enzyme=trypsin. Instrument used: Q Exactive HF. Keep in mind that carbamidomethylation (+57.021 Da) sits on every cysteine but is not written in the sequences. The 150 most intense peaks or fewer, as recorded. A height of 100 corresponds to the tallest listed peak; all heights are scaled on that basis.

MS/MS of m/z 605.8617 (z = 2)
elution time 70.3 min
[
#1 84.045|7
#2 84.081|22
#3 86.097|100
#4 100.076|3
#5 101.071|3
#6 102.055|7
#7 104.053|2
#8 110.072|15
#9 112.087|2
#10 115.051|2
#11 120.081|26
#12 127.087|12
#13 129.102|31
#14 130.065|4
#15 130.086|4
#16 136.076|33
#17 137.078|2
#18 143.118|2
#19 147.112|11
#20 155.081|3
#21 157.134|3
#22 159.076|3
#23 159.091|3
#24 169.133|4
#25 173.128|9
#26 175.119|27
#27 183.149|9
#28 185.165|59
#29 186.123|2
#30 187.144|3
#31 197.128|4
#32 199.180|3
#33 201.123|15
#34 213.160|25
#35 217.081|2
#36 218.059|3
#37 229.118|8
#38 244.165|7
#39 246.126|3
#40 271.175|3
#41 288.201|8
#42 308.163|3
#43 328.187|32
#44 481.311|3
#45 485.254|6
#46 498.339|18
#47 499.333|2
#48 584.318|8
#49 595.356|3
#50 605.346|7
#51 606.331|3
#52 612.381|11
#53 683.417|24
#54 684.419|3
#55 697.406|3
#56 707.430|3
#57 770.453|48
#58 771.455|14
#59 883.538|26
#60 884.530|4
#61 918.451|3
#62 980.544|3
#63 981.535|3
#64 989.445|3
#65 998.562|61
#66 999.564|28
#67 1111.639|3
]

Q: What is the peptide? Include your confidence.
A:
- VLDLSANPILR (very high, 99%)

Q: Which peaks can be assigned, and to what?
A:
175.12	y1
288.20	y2
498.34	y4
612.38	y5
683.42	y6
770.45	y7
883.54	y8
998.56	y9
1111.64	y10
213.16	b2
328.19	b3
271.18	y2-NH3
481.31	y4-NH3
595.36	y5-NH3
980.54	y9-H2O
981.54	y9-NH3
185.17	a2
159.08	int SA
173.13	int LS-CO
201.12	int LS
229.12	int LD
86.10	imm. L/I
112.09	imm. R-NH3
684.42	y6 isotope
771.46	y7 isotope
999.56	y9 isotope

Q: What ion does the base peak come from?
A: m/z 86.097 represents imm. L/I, namely the immonium ion of leucine or isoleucine.